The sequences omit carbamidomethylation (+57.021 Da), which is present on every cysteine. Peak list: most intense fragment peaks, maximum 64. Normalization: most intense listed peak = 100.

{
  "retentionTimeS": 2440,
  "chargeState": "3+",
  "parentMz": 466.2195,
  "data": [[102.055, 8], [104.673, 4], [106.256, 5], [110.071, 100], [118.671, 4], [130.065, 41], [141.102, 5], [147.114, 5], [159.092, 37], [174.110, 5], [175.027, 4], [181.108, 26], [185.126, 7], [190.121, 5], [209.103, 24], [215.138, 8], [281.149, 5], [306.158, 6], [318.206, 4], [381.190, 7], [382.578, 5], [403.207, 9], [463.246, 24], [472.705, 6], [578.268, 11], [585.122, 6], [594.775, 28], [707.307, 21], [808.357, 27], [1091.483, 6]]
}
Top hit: HAPPWTEDCRK
Assignment confidence: near certain
Modifications: only the fixed ones
Precursor error: +0.9 ppm
Matched intensity: 74%
Source protein: Acid ceramidase (ASAH1, Q13510)
Position in protein: 23-33
Peaks accounted for: y1 = 147.114 | y3 = 463.246 | y4 = 578.268 | y5 = 707.307 | y6 = 808.357 | y8 = 1091.483 | y9^2 = 594.775 | b2 = 209.103 | b3 = 306.158 | b4 = 403.207 | a2 = 181.108 | int(PPW) = 381.190 | E immonium = 102.055 | H immonium = 110.071 | W immonium = 159.092

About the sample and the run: The sample was prepared from Homo sapiens. Sample details: material: cultured cells; method: SILAC triplex (light, medium, heavy), Q Exactive HCD DDA; mixed cell types: embryonic stem cells, embryonic stem cell-derived MSC, bone marrow-derived MSC; extract: cytosolic protein fraction; fraction: 7. The fragments were produced by HCD.